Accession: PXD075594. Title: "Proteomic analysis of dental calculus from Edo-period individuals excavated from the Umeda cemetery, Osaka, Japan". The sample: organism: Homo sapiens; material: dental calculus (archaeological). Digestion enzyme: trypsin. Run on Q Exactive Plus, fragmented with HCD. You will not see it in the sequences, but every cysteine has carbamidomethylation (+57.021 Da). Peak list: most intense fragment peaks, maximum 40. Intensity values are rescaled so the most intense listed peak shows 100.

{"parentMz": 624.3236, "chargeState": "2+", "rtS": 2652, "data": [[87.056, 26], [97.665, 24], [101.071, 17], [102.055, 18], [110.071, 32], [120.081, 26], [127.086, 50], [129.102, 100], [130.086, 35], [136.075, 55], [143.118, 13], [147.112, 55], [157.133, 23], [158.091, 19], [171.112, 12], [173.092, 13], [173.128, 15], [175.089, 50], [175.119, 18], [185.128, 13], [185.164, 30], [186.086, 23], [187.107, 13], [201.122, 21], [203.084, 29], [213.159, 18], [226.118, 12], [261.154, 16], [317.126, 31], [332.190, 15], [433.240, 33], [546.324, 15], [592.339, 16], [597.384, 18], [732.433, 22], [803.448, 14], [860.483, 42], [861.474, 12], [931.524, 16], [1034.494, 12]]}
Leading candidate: AMNAGASVITANK
Assignment confidence: very strong, 99%
Not ruled out: n/a
Chemical formula: C51H90N16O18S
Precursor mass error: -1.1 ppm
Cleavages seen: 10 of 12
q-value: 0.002
Neutral mass: 1246.633 Da
Termini: one end was not made by the enzyme
Peak labels:
147.112: y1
261.154: y2
332.190: y3
433.240: y4
546.324: y5
732.433: y7
803.448: y8
860.483: y9
931.524: y10
203.084: b2
317.126: b3
129.102: y1-H2O
130.086: y1-NH3
175.089: a2
87.056: imm(N)